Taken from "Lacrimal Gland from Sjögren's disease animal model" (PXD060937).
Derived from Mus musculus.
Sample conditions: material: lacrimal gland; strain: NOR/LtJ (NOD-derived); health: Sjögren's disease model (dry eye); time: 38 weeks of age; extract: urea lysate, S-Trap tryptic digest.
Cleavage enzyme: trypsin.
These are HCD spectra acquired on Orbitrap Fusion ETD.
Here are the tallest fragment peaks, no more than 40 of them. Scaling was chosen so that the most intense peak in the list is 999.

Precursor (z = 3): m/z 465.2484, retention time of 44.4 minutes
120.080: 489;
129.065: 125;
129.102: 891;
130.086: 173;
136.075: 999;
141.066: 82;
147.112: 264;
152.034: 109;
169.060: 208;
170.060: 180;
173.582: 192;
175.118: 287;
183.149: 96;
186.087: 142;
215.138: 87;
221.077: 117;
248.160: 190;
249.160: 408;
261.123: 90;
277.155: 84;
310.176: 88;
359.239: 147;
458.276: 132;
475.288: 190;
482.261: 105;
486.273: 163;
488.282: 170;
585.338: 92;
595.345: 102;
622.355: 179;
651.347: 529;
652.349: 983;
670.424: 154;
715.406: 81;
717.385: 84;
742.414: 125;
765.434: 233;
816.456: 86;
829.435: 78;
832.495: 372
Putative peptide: GQC[+45.9877]VKPLFGAVTK
Confidence: 99%
Calculated mass: 1392.7258 Da; Error: -1.7 ppm; Intensity explained: 36%; Bond coverage: 6 of 12; Taxon: Mus musculus
Annotation: 147.112 -> y1, 248.160 -> y2, 475.288 -> y5, 622.355 -> y6, 832.495 -> y8, 186.087 -> b2, 129.102 -> y1-H2O, 130.086 -> y1-NH3, 169.060 -> b2-NH3, 486.273 -> internal PLFGA, 585.338 -> internal PLFGAV, 120.080 -> Imm-F